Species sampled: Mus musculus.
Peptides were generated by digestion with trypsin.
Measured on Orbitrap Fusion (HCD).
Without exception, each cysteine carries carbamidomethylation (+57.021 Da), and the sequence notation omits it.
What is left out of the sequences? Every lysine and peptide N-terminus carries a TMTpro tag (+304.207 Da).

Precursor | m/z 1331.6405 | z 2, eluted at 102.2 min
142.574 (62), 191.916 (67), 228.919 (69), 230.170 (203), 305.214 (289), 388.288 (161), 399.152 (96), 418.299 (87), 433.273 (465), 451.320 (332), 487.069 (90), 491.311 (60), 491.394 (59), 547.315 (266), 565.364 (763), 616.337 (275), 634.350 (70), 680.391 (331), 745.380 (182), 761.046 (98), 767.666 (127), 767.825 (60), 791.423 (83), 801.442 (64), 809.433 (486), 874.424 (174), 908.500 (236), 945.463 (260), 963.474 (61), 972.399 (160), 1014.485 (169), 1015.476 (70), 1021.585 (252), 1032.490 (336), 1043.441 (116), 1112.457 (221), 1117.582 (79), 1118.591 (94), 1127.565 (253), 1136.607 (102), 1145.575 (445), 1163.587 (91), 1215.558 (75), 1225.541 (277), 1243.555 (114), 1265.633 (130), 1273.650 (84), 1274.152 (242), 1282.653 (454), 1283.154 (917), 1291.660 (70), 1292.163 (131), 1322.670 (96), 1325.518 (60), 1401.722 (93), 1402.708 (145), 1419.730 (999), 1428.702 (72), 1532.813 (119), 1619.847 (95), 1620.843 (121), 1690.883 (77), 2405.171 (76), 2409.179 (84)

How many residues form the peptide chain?
18 residues in total.

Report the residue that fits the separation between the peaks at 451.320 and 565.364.
They sit 114.044 apart, and that matches asparagine (N) (residue mass 114.043).

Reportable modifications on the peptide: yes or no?
Yes, the peptide bears phosphorylation on S3.

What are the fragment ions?
305.214 intact tag, 399.152 internal PGED, 433.273 b1, 451.320 y1, 547.315 b2, 565.364 y2, 616.337 b3-H3PO4, 680.391 y3, 745.380 b4-H3PO4, 791.423 y4-H2O, 809.433 y4, 874.424 b5-H3PO4, 908.500 y5, 945.463 b6-H3PO4, 972.399 b5, 1021.585 y6, 1032.490 b7-H3PO4, 1043.441 b6, 1112.457 b7-H2O, 1136.607 y7, 1145.575 b8-H3PO4, 1215.558 a8, 1225.541 b8-H2O, 1243.555 b8, 1282.653 prec-H3PO4 2+, 1283.154 prec-H3PO4 2+ iso1, 1322.670 y9, 1401.722 y10-H2O, 1402.708 y10-NH3, 1419.730 y10, 1428.702 b11-H3PO4, 1532.813 y11, 1619.847 y12, 1620.843 y12 iso1, 1690.883 y13

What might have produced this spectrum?
1. QNS(+79.97)EEASLPGEDIVEDNK (0.99)